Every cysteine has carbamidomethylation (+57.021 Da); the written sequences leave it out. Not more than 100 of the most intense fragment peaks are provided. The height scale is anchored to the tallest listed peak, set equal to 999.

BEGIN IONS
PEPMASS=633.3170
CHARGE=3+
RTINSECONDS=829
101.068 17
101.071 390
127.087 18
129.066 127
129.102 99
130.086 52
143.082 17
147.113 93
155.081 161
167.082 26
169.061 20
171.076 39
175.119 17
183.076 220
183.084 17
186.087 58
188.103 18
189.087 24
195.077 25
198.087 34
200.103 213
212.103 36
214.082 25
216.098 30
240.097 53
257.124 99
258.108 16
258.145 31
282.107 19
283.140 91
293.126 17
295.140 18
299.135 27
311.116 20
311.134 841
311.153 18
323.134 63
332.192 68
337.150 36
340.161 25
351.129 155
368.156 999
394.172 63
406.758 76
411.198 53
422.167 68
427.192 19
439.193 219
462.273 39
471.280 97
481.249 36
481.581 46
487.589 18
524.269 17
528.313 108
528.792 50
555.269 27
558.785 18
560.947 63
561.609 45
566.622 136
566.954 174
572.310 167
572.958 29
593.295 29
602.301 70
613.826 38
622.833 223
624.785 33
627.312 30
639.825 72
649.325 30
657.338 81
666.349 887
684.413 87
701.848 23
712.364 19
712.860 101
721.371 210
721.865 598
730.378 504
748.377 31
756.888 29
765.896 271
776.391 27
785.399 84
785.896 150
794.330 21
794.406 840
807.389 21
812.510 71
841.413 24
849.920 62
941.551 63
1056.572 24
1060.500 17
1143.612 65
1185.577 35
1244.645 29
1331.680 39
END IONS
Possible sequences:
1. [Gln->pyro-Glu]-QAQGAQSTSDEKRPVGQK (99%)
Formula: C77H128N26O30
Calculated mass: 1896.9290 Da
Precursor error: +0.1 ppm
Cleavages seen: 14 of 17
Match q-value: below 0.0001
Source protein: Phosphatidylinositol 4-phosphate 5-kinase type-1 gamma (PIP5K1C, O60331)
Residues: 334-351
Neutral mass: 1896.929 Da
Peak identities: 101.071 [imm Q], 129.066 [int(GA)], 129.102 [y1-18], 130.086 [y1-17], 147.113 [y1], 155.081 [a2], 171.076 [int(ST-18)], 183.076 [b2], 186.087 [int(QG)], 188.103 [int(QS-28)], 189.087 [int(ST)], 198.087 [int(QS-18)], 200.103 [int(AQ)], 216.098 [int(QS)], 257.124 [int(AQG)], 258.145 [y2-17], 283.140 [a3], 293.126 [b3-18], 311.134 [b3], 332.192 [y3], 340.161 [a4], 351.129 [b4-17], 368.156 [b4], 406.758 [y7^2], 411.198 [a5], 422.167 [b5-17], 439.193 [b5], 462.273 [y8-18^2], 471.280 [y8^2], 528.313 [y5], 528.792 [y9^2], 572.310 [y10^2], 613.826 [y11-18^2], 622.833 [y11^2], 627.312 [prec-18^3], 657.338 [y12-18^2], 666.349 [y12^2], 684.413 [y6], 721.371 [y13-18^2], 721.865 [y13-17^2], 730.378 [y13^2], 756.888 [y14-18^2], 765.896 [y14^2], 785.399 [y15-18^2], 785.896 [y15-17^2], 794.406 [y15^2], 812.510 [y7], 849.920 [y16-17^2], 941.551 [y8], 1056.572 [y9], 1143.612 [y10], 1331.680 [y12]

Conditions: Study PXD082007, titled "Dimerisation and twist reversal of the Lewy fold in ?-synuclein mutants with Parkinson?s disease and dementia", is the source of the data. Source species: Homo sapiens. Conditions of this sample: material: brain; extract: sarkosyl-insoluble fraction; clinical group: Parkinson's disease; method: label-free LC-MS/MS, Q Exactive Plus. Digestion of the proteins employed trypsin. Fragmentation technique: HCD.